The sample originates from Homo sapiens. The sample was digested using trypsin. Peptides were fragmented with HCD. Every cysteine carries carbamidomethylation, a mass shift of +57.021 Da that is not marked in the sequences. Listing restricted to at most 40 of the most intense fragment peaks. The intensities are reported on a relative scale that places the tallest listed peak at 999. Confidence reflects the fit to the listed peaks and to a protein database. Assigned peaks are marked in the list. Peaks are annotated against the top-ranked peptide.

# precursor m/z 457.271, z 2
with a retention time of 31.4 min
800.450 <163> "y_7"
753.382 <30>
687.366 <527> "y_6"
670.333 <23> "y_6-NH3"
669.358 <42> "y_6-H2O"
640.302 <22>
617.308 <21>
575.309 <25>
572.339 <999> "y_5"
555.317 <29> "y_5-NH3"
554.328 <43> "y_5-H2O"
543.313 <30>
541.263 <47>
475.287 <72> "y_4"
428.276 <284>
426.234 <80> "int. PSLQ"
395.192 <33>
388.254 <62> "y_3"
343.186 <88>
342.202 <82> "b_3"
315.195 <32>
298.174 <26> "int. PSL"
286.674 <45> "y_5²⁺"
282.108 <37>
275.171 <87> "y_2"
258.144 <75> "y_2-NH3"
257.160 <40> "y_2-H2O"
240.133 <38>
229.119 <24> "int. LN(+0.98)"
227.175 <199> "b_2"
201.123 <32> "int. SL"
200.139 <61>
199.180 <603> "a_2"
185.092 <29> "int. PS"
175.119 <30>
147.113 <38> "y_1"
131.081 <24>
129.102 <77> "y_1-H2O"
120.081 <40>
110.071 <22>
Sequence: LLN(+0.98)PSLQK
Estimated confidence: 0.99
Alternatives: nothing close
Modified residues: deamidation on N3; Calculated mass: 912.5280 Da; Protein match: Exportin-5 (XPO5, Q9HAV4); Position in protein: 1133-1140; Precursor neutral mass: 912.527 Da